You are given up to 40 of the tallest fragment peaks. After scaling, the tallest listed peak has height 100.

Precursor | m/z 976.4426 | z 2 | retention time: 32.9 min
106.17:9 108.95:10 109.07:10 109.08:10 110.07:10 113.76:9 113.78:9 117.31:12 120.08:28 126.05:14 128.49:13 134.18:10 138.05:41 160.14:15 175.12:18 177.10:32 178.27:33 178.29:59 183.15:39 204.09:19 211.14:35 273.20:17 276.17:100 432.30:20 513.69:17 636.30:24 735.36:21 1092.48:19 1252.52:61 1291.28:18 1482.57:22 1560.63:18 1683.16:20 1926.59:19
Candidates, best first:
1) GFGDPLIC(cam)DNQVSTGDTR (highly likely)
Theoretical neutral mass: 1950.8742 Da
Error: -1.8 ppm
Bonds covered: 6 of 17
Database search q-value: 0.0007
Species: Homo sapiens
Observed mass: 1950.871 Da
Cleavage: one end was not made by the enzyme
Identified fragments:
mz,ion
120.08,F immonium
175.12,y1
177.10,a2
276.17,y2
636.30,y6
735.36,y7
1092.48,y10
1252.52,y11

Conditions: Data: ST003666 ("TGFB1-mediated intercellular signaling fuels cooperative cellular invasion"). The sample derives from Homo sapiens. The sample: material: conditioned medium; strain: follower subpopulation. Protease: trypsin. Acquired on Thermo Orbitrap Fusion Lumos Tribrid with HCD.